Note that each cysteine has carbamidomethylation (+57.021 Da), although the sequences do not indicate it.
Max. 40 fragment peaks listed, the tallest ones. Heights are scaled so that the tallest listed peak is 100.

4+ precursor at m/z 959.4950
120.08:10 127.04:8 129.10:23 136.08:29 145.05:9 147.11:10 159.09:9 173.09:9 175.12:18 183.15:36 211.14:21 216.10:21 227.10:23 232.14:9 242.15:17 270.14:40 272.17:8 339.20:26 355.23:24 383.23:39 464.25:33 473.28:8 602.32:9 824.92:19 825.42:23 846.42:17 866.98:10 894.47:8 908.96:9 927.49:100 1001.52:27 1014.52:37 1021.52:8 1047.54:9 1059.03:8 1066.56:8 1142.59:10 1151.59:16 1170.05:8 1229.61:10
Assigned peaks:
927.49,y_8
270.14,b_3
383.23,b_4
1014.52,y_9
183.15,PL-CO internal
464.25,y_8 2+
1001.52,y_19 2+
339.20,PLQ internal
355.23,a_4
825.42,y_15 2+ M+1
227.10,PE internal
216.10,SQ internal
211.14,PL internal
824.92,y_15 2+
175.12,y_1
242.15,a_3
1151.59,y_33 3+
1142.59,y_10
1229.61,y_11
602.32,y_5
232.14,y_2
173.09,b_2
1047.54,b_11-H2O
908.96,y_17 2+
1059.03,y_20 2+
473.28,y_4
Peptide candidates: {"TAPLPPASQTTPLQMALN[Deamidated]GKPAPPPQSQSPEVEQLGR": "good"}
Mods: deamidation on N18
Elemental formula: C167H272N46O55S
Calculated monoisotopic mass: 3833.9622 Da
Matched intensity: 79%
Cleavages seen: 15 of 36
Taxon: Homo sapiens
Order not fixed by the main ion series: T1-A2, P5-L17, G19-K20, P21-A22, P23-Q26, P30-V32, Q34-L35

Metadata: This sample is of Homo sapiens origin. Recorded for this sample: method: strong cation exchange fractionation; extract: strong cation exchange peptide fraction; fraction: SCX fraction 4. The proteins underwent trypsin digestion. Fragmentation method: HCD.